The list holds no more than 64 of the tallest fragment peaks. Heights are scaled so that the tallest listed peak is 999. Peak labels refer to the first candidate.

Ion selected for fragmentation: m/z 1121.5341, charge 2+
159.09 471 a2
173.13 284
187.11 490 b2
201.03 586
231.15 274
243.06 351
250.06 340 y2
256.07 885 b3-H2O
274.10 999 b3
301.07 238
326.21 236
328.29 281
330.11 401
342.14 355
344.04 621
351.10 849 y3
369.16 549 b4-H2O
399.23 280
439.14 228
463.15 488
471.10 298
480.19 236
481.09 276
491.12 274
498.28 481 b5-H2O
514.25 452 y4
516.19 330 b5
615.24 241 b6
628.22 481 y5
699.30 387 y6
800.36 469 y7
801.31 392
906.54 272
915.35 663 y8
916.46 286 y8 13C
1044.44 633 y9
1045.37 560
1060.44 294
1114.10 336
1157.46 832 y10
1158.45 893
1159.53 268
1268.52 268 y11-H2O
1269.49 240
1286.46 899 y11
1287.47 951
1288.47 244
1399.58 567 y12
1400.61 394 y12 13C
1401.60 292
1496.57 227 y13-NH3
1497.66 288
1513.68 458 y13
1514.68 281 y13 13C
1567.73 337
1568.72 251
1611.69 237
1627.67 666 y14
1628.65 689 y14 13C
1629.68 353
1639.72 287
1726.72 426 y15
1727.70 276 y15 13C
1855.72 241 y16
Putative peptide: SVSLEVNNLELEDTANYTCK
Reliability: 0.99
PTMs: none | Formula: C94H152N24O37S | Intensity explained: 56% | Cleavages seen: 17 of 19 | Protein match: Titin (TTN, Q8WZ42) | Residues: 6218-6237 | Organism: Homo sapiens

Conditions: Material from Homo sapiens was analysed. Label-free proteomic profiling of healthy human skeletal muscle biopsies from two groups, to describe molecular differences in muscle under physiological conditions. The proteomes of the two groups were compared as part of a combined morphological, transcriptomic and proteomic study. The sample: material: skeletal muscle biopsy; clinical group: healthy (no neuromuscular disorder); extract: whole tissue protein lysate, tryptic digest. The protease here was trypsin. Instrument: Orbitrap Fusion Lumos, HCD. Fragment masses are of low resolution, good to about 0.5 m/z.